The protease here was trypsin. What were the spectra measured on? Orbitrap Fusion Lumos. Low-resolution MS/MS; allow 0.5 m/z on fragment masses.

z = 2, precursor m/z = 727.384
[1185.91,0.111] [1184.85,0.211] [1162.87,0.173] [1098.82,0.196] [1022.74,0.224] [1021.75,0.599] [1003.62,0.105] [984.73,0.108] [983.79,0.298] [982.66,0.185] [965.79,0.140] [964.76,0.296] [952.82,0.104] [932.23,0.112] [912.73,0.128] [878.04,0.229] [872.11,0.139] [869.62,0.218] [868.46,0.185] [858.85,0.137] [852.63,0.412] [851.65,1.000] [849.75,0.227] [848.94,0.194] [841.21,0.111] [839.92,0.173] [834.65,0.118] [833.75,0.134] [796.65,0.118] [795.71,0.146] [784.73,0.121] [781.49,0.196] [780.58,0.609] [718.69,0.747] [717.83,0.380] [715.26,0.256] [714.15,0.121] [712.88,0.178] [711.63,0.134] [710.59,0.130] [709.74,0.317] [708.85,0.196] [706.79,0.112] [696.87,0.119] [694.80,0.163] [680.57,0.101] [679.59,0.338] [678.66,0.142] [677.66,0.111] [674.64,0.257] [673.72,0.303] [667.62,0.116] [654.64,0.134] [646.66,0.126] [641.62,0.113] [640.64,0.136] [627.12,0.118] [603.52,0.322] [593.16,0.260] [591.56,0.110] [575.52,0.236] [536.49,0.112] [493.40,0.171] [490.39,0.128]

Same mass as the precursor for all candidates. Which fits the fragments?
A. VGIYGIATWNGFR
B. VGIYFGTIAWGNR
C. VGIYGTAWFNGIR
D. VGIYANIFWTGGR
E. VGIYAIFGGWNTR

VGIYGIATWNGFR, labeled A. Matching the b and y ions to the spectrum gives 12 for A, 6 for B, 7 for C, 5 for D and 5 for E.

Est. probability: 0.99
Peak identities: 493.40 -> y4, 679.59 -> y5, 780.58 -> y6, 851.65 -> y7, 964.76 -> y8, 1021.75 -> y9, 1184.85 -> y10, 593.16 -> y10 2+, 490.39 -> b5, 603.52 -> b6, 718.69 -> prec-H2O 2+, 680.57 -> y5 isotope, 781.49 -> y6 isotope, 852.63 -> y7 isotope, 965.79 -> y8 isotope, 1022.74 -> y9 isotope, 1185.91 -> y10 isotope